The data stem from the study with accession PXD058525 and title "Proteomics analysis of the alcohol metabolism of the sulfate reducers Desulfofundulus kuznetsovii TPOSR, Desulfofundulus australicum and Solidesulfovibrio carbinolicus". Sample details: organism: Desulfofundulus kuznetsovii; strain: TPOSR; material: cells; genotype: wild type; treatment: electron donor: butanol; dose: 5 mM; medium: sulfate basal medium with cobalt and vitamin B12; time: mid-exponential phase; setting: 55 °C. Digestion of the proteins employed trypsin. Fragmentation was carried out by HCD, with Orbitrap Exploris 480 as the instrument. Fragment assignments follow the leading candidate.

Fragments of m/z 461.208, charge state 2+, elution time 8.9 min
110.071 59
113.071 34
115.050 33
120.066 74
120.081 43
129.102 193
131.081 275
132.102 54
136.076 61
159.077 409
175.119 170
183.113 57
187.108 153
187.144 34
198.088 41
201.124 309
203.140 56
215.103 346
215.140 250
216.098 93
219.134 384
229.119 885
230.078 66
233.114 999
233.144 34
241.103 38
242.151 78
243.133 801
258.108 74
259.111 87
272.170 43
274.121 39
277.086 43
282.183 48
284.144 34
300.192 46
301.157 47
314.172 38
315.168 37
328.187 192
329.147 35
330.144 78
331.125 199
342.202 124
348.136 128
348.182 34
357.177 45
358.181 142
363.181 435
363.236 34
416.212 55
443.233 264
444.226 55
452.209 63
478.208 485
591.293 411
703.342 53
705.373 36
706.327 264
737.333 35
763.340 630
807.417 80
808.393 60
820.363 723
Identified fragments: 820.363 y8, 763.340 y7, 478.208 y4, 363.181 y3, 591.293 y5, 159.077 b2, 131.081 a2, 706.327 y6, 331.125 b4, 175.119 y1, 216.098 b3, 230.078 internal GGD, 198.088 b3-H2O
Best candidate: TGGDIDGMR (almost certain, 99%)
Molecular formula: C35H60N12O15S
Calculated mass: 920.4022 Da
Cleavages seen: 7 of 8
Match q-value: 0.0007
Observed mass: 920.401 Da